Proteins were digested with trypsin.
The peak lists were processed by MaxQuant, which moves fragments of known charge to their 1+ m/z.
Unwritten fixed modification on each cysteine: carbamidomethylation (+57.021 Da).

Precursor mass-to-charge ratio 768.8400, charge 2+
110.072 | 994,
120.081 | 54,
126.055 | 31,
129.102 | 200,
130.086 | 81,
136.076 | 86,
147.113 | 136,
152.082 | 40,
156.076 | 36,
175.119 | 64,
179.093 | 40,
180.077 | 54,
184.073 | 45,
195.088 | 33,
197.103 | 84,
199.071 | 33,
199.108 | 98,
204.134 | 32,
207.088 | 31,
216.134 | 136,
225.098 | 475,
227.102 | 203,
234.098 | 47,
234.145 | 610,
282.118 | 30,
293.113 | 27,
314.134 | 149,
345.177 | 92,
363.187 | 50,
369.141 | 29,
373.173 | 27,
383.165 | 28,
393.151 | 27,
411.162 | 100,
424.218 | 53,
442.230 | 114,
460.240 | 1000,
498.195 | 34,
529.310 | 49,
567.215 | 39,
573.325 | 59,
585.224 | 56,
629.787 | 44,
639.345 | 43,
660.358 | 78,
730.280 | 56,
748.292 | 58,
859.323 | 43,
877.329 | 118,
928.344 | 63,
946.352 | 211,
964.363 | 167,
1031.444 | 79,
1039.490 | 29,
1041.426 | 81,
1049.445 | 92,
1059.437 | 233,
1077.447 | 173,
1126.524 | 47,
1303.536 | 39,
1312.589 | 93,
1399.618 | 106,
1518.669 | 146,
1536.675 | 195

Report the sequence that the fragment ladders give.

With a charge of 2+, the precursor at m/z 768.8400 amounts to 1535.665 Da as a neutral molecule.

Series: y; read from: C-terminus; start: water plus a proton (19.018):
y1 147.113: +128.095 = K
y2 234.145: +87.032 = S
y3 363.187: +129.042 = E
y4 460.240: +97.053 = P
y5 573.325: +113.085 = L/I
y6 660.358: +87.033 = S
y ion 1039.490: +379.132 = residues left unassigned
y ion 1126.524: +87.034 = S
y ion 1312.589: +186.065 = a gap that may be W, or A + D, or E + G (this step gives no order)
y ion 1399.618: +87.029 = S
Last y ion to MH+: 137.05 = H

b fragments, read from the N-terminus, starting with one proton (1.007):
b2 225.098: +224.091 = a gap that may be H + S (this step gives no order)
b3 282.118: +57.020 = G
b4 411.162: +129.044 = E
b5 498.195: +87.033 = S
b6 585.224: +87.029 = S
b7 748.292: +163.068 = Y
b8 877.329: +129.037 = E
b9 964.363: +87.034 = S
b10 1077.447: +113.084 = L/I
b12 1303.536: +226.089 = a gap that may be E + P (this step gives no order)
MH+ minus water minus the last b ion: 215.13 = a gap that may be K + S (this step gives no order)

Match: HSGESSYESLPESK, calculated mass 1535.674 Da. The masses do not tell L from I, so that choice is not read from the ladders.

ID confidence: 0.90
Assignments:
ion	m/z
immonium H	110.072
y(1)-H2O	129.102
y(1)-NH3	130.086
immonium Y	136.076
y(1)	147.113
a(2)	197.103
internal-PE-CO	199.108
b(2)-H2O	207.088
y(2)-H2O	216.134
b(2)	225.098
internal-PE	227.102
y(2)	234.145
b(3)	282.118
internal-YE	293.113
internal-PES	314.134
y(3)-H2O	345.177
y(3)	363.187
a(4)	383.165
b(4)-H2O	393.151
b(4)	411.162
y(4)-H2O	442.230
y(4)	460.240
b(5)	498.195
b(6)-H2O	567.215
y(5)	573.325
b(6)	585.224
y(6)	660.358
b(7)-H2O	730.280
b(7)	748.292
b(8)-H2O	859.323
b(8)	877.329
b(9)-H2O	946.352
b(9)	964.363
y(9)	1039.490
b(10)-H2O	1059.437
b(10)	1077.447
y(10)	1126.524
b(12)	1303.536
y(12)	1312.589
y(13)	1399.618
precursor	1536.675